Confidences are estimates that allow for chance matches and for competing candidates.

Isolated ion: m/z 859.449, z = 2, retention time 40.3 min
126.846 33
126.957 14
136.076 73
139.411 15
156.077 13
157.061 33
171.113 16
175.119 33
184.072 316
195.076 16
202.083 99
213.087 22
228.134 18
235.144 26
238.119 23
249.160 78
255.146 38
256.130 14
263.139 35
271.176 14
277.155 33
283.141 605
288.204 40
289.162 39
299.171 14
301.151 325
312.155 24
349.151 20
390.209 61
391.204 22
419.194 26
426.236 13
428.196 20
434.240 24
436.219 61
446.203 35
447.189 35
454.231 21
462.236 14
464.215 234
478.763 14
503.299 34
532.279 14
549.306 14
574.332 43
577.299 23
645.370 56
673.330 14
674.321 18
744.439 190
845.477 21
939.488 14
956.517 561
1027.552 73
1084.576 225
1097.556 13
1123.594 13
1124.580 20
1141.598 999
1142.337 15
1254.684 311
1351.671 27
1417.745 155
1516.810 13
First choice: (cam)-GSVYIGGAPDVAALTGGR (weak, 60%); another sequence or form (weak, 40%)
Precursor neutral mass: 1716.883 Da
Matched peaks:
126.846 33 ?
126.957 14 ?
136.076 73 imm Y
139.411 15 ?
156.077 13 ?
157.061 33 ?
171.113 16 int. IG
175.119 33 y1
184.072 316 b2-H2O
195.076 16 ?
202.083 99 b2
213.087 22 int. PD
228.134 18 int. IGG
235.144 26 int. VY-CO
238.119 23 ?
249.160 78 int. YI-CO
255.146 38 ?
256.130 14 ?
263.139 35 int. VY
271.176 14 ?
277.155 33 int. YI
283.141 605 b3-H2O
288.204 40 ?
289.162 39 y3
299.171 14 int. IGGA
301.151 325 b3
312.155 24 int. PDV
349.151 20 ?
390.209 61 y4
391.204 22 ?
419.194 26 ?
426.236 13 ?
428.196 20 ?
434.240 24 ?
436.219 61 a4
446.203 35 b4-H2O
447.189 35 ?
454.231 21 int. PDVAA
462.236 14 ?
464.215 234 b4
478.763 14 y10^2+
503.299 34 y5
532.279 14 ?
549.306 14 a5
574.332 43 y6
577.299 23 b5
645.370 56 y7
673.330 14 b7-H2O
674.321 18 ?
744.439 190 y8
845.477 21 ?
939.488 14 y10-NH3
956.517 561 y10
1027.552 73 y11
1084.576 225 y12
1097.556 13 ?
1123.594 13 y13-H2O
1124.580 20 y13-NH3
1141.598 999 y13
1142.337 15 ?
1254.684 311 y14
1351.671 27 ?
1417.745 155 y15
1516.810 13 y16

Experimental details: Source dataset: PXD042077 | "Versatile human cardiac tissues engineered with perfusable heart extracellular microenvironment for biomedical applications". Organism: Sus scrofa domesticus. Sample conditions: material: decellularized heart extracellular matrix hydrogel. Protease for the digest: trypsin. Instrument: Q Exactive HF, HCD.